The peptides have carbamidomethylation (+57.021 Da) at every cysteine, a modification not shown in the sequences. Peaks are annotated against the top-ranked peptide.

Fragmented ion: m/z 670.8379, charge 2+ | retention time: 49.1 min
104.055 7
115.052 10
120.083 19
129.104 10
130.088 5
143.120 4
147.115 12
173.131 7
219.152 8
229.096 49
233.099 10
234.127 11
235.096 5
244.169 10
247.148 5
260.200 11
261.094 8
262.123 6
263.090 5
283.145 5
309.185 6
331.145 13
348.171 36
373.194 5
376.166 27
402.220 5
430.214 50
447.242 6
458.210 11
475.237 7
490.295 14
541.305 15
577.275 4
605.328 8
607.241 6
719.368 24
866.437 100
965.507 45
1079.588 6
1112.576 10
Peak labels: y1 +K = 147.115, y2 +L = 260.200, y4 +TE = 490.295, y5 +D = 605.328, y6 +N = 719.368, y7 +F = 866.437, y8 +V = 965.507, y9 +F = 1112.576, b2 +GG = 115.052, b3 +N = 229.096, b4 +F = 376.166, b5 +V = 475.237, y1-H2O = 129.104, y1-NH3 = 130.088, b5-NH3 = 458.210, a4 = 348.171, a5 = 447.242, internal FV-CO = 219.152, internal NF-CO = 234.127, internal FV = 247.148, internal NF = 262.123, F immonium = 120.083
Shortlist:
#1 GGNFVFNDTELK (confidence 99%)
Monoisotopic mass: 1339.6408 Da; Error: +15.2 ppm; Organism: Carnobacterium divergens; Measured neutral mass: 1339.661 Da

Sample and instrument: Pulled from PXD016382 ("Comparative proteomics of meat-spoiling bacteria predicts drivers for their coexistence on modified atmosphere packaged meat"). Digestion of the proteins employed trypsin. Peptides were fragmented with HCD and the spectra were recorded on Q Exactive HF-X.